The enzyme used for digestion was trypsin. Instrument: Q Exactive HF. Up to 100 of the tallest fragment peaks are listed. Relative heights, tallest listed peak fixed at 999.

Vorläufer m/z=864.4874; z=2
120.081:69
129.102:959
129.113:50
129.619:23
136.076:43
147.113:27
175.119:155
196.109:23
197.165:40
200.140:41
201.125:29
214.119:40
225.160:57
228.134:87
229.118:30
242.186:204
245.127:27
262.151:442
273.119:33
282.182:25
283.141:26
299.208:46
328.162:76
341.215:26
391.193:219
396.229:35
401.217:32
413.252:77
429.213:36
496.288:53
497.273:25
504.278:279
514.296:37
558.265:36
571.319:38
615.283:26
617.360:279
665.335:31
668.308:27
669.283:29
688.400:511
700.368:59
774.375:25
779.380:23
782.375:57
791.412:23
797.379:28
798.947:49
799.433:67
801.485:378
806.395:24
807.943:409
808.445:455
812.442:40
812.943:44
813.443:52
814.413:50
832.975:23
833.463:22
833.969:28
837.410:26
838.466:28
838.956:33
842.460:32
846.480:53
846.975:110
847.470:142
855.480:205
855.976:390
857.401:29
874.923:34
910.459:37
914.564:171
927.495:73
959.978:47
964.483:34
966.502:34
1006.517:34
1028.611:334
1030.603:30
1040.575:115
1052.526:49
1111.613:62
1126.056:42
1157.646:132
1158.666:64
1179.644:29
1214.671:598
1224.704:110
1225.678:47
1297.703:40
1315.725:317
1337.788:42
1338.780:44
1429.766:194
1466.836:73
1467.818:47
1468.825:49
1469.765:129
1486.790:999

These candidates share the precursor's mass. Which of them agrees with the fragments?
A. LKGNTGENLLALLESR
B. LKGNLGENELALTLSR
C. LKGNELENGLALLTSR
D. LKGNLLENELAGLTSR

Final answer: A, LKGNTGENLLALLESR. The b and y ion matches total 28 for A, 10 for B, 10 for C and 11 for D.

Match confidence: secure
Fragment ions: 175.119 -> y1; 262.151 -> y2; 391.193 -> y3; 504.278 -> y4; 617.360 -> y5; 688.400 -> y6; 801.485 -> y7; 914.564 -> y8; 1028.611 -> y9; 1157.646 -> y10; 1214.671 -> y11; 1315.725 -> y12; 1429.766 -> y13; 1486.790 -> y14; 807.943 -> y15++; 242.186 -> b2; 299.208 -> b3; 413.252 -> b4; 514.296 -> b5; 571.319 -> b6; 700.368 -> b7; 814.413 -> b8; 927.495 -> b9; 1040.575 -> b10; 1111.613 -> b11; 1224.704 -> b12; 1337.788 -> b13; 1466.836 -> b14; 245.127 -> y2-NH3; 1297.703 -> y12-H2O; 1469.765 -> y14-NH3; 798.947 -> y15-H2O++; 799.433 -> y15-NH3++; 225.160 -> b2-NH3; 282.182 -> b3-NH3; 396.229 -> b4-NH3; 496.288 -> b5-H2O; 497.273 -> b5-NH3; 797.379 -> b8-NH3; 910.459 -> b9-NH3; 855.480 -> prec-H2O++; 855.976 -> prec-NH3++; 200.140 -> int NL-CO; 228.134 -> int NL; 273.119 -> int GNT; 401.217 -> int KGNT; 129.113 -> imm(R); 808.445 -> y15++ isotope; 1338.780 -> b13 isotope